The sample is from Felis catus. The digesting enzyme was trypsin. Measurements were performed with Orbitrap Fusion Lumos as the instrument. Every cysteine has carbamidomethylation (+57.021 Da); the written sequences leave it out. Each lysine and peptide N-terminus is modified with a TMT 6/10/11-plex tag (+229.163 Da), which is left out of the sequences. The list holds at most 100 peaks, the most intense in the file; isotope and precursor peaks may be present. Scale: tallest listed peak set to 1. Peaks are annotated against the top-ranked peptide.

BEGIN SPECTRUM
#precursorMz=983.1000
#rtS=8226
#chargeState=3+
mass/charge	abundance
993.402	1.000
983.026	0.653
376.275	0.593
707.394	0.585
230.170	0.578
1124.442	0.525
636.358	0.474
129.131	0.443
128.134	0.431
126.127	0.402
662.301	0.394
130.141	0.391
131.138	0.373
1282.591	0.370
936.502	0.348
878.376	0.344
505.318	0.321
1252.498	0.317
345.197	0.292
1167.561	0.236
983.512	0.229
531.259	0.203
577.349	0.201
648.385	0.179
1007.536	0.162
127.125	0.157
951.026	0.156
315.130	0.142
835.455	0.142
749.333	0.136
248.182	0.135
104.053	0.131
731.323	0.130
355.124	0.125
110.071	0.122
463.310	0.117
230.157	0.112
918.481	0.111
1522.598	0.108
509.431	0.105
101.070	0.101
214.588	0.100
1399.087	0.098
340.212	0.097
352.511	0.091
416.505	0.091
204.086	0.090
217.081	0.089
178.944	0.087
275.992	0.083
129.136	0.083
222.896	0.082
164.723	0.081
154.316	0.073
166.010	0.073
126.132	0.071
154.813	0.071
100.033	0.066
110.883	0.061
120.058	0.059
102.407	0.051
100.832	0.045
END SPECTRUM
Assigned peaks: 376.275 y1, 505.318 y2, 636.358 y3, 707.394 y4, 835.455 y5, 936.502 y6, 1007.536 y7, 1167.561 y8, 1282.591 y9, 345.197 b1, 531.259 b3, 662.301 b4, 749.333 b5, 878.376 b6, 993.402 b7, 1124.442 b8, 1252.498 b9, 918.481 y6-18, 731.323 b5-18, 217.081 int SE, 315.130 int QDA, 101.070 immonium Q, 104.053 immonium M, 230.170 intact tag, 126.127 reporter ion, 126.132 reporter ion, 127.125 reporter ion, 128.134 reporter ion, 129.131 reporter ion, 129.136 reporter ion, 130.141 reporter ion, 131.138 reporter ion
Best hit: N[Deamidated]ADMSEDMQQDAVDCATQAMEK
How sure: 0.99
Modifications: deamidation on N1; Monoisotopic mass: 2946.2757 Da; Backbone bonds with an ion: 17 of 21; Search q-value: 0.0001; From protein: Dynein light chain (A0ABI7ZLH7); Position in protein: 164-185; Organism: Felis catus